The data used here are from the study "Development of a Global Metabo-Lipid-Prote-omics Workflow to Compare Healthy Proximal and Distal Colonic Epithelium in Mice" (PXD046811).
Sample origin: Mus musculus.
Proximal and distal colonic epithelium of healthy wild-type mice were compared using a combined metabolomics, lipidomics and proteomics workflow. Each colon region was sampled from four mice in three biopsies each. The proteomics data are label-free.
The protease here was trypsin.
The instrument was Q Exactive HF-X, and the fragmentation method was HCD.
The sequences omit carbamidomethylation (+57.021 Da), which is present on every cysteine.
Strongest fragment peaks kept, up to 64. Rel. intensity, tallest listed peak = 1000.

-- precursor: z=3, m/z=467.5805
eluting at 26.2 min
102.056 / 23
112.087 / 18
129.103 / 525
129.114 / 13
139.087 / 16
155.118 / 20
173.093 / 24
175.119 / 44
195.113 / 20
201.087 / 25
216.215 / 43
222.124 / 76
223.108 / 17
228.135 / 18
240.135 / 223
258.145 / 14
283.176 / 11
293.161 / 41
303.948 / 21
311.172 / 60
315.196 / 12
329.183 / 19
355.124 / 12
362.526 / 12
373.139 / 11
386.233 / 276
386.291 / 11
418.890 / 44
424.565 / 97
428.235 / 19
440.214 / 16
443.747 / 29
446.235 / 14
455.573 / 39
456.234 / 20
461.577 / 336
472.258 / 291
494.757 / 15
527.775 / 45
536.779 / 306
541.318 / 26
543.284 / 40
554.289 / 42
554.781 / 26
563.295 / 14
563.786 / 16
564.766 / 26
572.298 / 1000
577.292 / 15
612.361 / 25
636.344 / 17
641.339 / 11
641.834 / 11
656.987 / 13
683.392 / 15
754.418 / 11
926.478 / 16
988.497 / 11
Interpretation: EKAEGDAAALNRR
ID confidence: high, 99%
Mods: none
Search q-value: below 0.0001
Source protein: Tropomyosin alpha-4 chain (Tpm4, Q6IRU2)
Protein positions: 43-55
Organism: Mus musculus
Order not fixed by the main ion series: A9-R12
Peak identities: 102.06 is a1, 112.09 is R-NH3 immonium, 129.11 is R immonium, 173.09 is internal AE-CO, 175.12 is y1, 201.09 is internal AE, 228.14 is internal LN, 240.14 is b2-H2O, 258.15 is b2, 311.17 is b3-H2O, 315.20 is y5++, 329.18 is b3, 373.14 is internal AEGD, 386.23 is y7++, 424.57 is y12+++, 428.24 is y3-NH3, 440.21 is b4-H2O, 443.75 is y8++, 461.58 is prec-H2O+++, 472.26 is y9++, 527.78 is y10-H2O++, 536.78 is y10++, 541.32 is y4-NH3, 563.30 is y11-H2O++, 563.79 is y11-NH3++, 572.30 is y11++, 612.36 is y5-NH3, 636.34 is y12++, 683.39 is y6-NH3, 926.48 is y9-NH3